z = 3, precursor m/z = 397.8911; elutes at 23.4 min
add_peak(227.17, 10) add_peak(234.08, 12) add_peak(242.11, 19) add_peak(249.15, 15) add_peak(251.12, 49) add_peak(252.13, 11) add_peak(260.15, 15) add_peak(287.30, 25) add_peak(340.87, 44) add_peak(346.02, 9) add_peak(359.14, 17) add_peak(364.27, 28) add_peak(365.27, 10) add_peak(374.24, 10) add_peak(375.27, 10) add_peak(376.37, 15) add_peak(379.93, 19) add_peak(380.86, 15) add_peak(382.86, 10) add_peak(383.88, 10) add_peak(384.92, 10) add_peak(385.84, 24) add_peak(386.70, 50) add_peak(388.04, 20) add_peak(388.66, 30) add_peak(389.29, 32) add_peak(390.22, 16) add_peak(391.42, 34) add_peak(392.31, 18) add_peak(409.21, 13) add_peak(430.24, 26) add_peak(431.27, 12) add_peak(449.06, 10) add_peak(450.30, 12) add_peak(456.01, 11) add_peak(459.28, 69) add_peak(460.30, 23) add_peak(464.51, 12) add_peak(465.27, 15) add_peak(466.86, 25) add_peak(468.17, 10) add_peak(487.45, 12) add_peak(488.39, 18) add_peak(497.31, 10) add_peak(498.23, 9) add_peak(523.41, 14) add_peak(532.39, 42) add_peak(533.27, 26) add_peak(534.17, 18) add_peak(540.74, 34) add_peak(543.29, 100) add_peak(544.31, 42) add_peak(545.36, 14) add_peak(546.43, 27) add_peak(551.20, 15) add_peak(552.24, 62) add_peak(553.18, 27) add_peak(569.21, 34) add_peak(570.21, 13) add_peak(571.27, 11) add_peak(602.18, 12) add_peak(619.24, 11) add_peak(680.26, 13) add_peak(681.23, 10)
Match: KMMLDLNKAK
Estimated confidence: 90%
PTMs: none; Chemical formula: C51H94N14O14S2; Calculated mass: 1190.6515 Da; Precursor error: -0.1 ppm; Explained intensity: 9%; Protein's organism: Mus musculus; Measured neutral mass: 1190.651 Da; Residues whose order the peaks leave open: M3-D5, L6-K10
Peak identities: 287.30 is y5++ | 466.86 is y8++ | 532.39 is y9++ | 260.15 is b2 | 619.24 is b5 | 523.41 is b9++ or y9-H2O++

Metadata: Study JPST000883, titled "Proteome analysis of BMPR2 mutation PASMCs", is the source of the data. Sampled organism(s): Mus musculus. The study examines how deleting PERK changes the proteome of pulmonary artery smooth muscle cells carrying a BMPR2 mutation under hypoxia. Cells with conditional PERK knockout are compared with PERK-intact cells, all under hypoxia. Sample details: material: pulmonary artery smooth muscle cells; treatment: hypoxia. Protease: trypsin. The experiment used Orbitrap Fusion ETD as its mass spectrometer. Fragments were measured at unit resolution, so match them within 0.5 m/z.